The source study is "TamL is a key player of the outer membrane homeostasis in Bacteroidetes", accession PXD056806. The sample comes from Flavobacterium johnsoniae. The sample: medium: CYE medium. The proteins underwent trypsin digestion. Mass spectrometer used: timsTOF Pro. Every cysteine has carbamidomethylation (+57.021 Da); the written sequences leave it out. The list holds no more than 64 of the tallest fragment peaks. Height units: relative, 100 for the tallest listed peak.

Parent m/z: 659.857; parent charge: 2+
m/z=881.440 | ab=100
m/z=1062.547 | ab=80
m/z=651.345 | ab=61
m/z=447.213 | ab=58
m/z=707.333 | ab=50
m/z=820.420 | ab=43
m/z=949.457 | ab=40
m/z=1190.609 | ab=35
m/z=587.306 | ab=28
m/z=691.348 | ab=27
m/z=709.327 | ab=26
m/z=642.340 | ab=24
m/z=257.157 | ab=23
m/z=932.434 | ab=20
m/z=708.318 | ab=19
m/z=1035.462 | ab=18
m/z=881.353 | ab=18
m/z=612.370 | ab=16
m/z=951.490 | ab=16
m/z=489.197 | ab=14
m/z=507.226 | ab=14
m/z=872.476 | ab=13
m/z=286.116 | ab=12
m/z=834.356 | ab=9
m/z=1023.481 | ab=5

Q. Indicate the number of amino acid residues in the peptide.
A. Number of residues: 11.

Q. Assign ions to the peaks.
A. 447.213 is y4, 707.333 is y6 +PY, 820.420 is y7 +L, 949.457 is y8 +E, 1062.547 is y9 +L, 1190.609 is y10 +Q, 257.157 is b2 +KQ, 612.370 is b5 +LEL, 872.476 is b7 +PY, 932.434 is y8-17, 651.345 is precursor-17^2

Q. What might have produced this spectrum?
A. KQLELPYGQDK
Certainty: 99%

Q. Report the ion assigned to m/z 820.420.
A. That's y7 at m/z 820.420, in other words the last 7 residues (LPYGQDK), charge 1+.